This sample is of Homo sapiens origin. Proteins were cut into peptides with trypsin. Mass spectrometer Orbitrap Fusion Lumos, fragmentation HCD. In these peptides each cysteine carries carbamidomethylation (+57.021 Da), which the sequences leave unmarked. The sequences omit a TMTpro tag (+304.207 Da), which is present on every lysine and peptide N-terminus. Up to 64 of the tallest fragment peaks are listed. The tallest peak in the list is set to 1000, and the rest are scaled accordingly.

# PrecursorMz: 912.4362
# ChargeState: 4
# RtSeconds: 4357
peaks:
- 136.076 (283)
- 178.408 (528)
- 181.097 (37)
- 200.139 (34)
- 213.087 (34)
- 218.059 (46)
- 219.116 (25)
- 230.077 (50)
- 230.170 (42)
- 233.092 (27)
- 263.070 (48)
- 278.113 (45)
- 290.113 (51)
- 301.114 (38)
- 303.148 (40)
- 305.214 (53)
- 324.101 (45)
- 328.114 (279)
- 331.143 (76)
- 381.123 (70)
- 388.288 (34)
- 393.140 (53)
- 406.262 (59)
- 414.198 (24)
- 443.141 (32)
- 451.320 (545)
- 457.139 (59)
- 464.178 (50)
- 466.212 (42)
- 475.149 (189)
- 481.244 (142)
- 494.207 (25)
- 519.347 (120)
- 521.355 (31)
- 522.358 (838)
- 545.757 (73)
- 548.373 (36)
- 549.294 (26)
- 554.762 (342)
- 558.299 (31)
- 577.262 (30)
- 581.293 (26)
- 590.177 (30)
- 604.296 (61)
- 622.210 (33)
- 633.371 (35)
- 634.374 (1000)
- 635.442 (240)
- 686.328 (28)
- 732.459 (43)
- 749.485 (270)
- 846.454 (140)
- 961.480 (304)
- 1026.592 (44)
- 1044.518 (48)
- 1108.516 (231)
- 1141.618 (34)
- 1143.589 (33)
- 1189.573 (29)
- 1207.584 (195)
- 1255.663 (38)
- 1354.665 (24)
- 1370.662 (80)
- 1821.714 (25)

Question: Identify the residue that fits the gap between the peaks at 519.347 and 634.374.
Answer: For a gap of 115.027, the match is aspartate (D), with residue mass 115.027.

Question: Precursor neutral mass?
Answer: 3645.716 Da, i.e. (m/z − 1.00728) × 4.

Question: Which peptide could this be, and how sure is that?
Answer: TLDPDDM[Oxidation]VYCGIYDNALDNDNYNLAK
Match confidence: secure

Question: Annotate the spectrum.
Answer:
136.076,imm. Y
213.087,int(DP)
218.059,int(CG)
230.077,int(DN)
263.070,int(DM[Oxidation])
278.113,int(NY)
301.114,int(DNA)
305.214,whole tag
324.101,int(YC)
328.114,int(DPD)
331.143,int(CGI)
381.123,int(YCG)
393.140,int(YDN)
406.262,b1
414.198,int(DNAL)
443.141,int(DPDD)
451.320,y1
464.178,int(YDNA)
475.149,int(PDDM[Oxidation])
494.207,int(YCGI)
519.347,b2
522.358,y2
634.374,b3
635.442,y3
732.459,y4-NH3
749.485,y4
846.454,b5
961.480,b6
1026.592,y6
1044.518,b7-CH4SO
1108.516,b7
1141.618,y7
1143.589,b8-CH4SO
1189.573,b8-H2O
1207.584,b8
1255.663,y8

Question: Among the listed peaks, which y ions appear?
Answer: y1, y2, y3, y4, y6, y7 and y8.

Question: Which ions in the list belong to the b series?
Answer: b1, b2, b3, b5, b6, b7 and b8.

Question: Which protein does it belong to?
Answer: Glycogen debranching enzyme (AGL, P35573), residues 1416 to 1441.

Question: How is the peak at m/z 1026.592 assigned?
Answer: Peak m/z 1026.592 -> y6: the last 6 residues (NYNLAK), charge 1+.